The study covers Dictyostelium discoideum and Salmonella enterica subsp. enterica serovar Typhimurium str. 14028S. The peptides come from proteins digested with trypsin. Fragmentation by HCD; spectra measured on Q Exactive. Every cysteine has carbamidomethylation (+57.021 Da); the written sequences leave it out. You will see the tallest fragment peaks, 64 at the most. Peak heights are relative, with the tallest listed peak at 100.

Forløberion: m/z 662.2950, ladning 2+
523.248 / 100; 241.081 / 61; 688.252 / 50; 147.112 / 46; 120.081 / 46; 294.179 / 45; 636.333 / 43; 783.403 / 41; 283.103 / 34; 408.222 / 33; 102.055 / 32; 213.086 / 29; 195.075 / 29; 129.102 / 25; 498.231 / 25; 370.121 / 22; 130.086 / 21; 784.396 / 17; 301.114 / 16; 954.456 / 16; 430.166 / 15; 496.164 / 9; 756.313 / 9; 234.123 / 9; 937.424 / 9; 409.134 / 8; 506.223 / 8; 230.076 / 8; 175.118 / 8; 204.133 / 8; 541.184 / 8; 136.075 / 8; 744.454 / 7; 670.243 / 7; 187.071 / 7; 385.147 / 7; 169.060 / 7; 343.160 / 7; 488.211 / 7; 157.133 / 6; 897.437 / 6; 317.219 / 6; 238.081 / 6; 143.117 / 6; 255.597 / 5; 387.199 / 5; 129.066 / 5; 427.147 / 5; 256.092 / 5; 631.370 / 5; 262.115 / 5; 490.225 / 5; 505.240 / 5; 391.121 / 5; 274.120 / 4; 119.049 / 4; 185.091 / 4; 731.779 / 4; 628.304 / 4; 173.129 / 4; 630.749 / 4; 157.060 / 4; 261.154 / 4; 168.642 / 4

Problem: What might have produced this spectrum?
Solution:
1. (-17.03)-QEEGNFIDNFK: 0.99

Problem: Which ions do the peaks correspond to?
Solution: 102.055: immonium E | 120.081: immonium F | 129.102: y1-H2O | 130.086: y1-NH3 | 147.112: y1 | 169.060: internal EG-H2O | 187.071: internal EG | 213.086: a2 | 230.076: internal DN | 234.123: internal NF-CO | 241.081: b2 | 262.115: internal NF | 283.103: internal EGN-H2O | 294.179: y2 | 301.114: internal EGN | 343.160: internal IDN | 370.121: b3 | 408.222: y3 | 409.134: b4-H2O | 427.147: b4 | 490.225: internal NFID | 505.240: y4-H2O | 506.223: y4-NH3 | 523.248: y4 | 541.184: b5 | 636.333: y5 | 670.243: b6-H2O | 688.252: b6 | 783.403: y6 | 897.437: y7 | 937.424: y8-NH3 | 954.456: y8

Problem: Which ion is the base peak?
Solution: m/z 523.248 is assigned as y4, that is, the last 4 residues (DNFK), charge 1+.